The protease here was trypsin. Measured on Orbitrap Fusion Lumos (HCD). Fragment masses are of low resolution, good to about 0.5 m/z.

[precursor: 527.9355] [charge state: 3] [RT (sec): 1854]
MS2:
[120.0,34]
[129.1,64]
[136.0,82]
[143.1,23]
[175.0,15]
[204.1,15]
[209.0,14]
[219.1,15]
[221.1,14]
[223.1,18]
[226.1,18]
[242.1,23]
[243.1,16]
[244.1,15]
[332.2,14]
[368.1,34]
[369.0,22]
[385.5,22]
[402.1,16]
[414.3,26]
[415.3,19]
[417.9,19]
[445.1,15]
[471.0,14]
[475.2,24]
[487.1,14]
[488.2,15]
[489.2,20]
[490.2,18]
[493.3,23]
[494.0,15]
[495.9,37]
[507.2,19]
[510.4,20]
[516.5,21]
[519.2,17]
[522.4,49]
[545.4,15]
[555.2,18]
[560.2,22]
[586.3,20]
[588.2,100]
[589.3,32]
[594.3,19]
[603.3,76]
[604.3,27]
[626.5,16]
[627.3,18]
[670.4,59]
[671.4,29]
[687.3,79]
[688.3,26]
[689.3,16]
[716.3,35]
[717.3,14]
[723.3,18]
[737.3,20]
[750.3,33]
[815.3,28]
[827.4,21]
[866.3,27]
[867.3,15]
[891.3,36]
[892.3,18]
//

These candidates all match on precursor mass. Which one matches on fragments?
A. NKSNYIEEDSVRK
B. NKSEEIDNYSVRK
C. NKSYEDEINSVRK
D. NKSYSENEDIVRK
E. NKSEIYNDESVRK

Answer: C
Compare the matched b and y ions: 9 for A, 6 for B, 13 for C, 6 for D and 6 for E.

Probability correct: 99%
Peak annotations: 402.1 = y3, 489.2 = y4, 603.3 = y5, 716.3 = y6, 545.4 = y9^2, 670.4 = y11^2, 493.3 = b4, 737.3 = b6, 866.3 = b7, 129.1 = y1-H2O, 586.3 = y5-NH3, 226.1 = b2-NH3, 475.2 = b4-H2O, 136.0 = imm Y, 604.3 = y5 M+1, 717.3 = y6 M+1, 867.3 = b7 M+1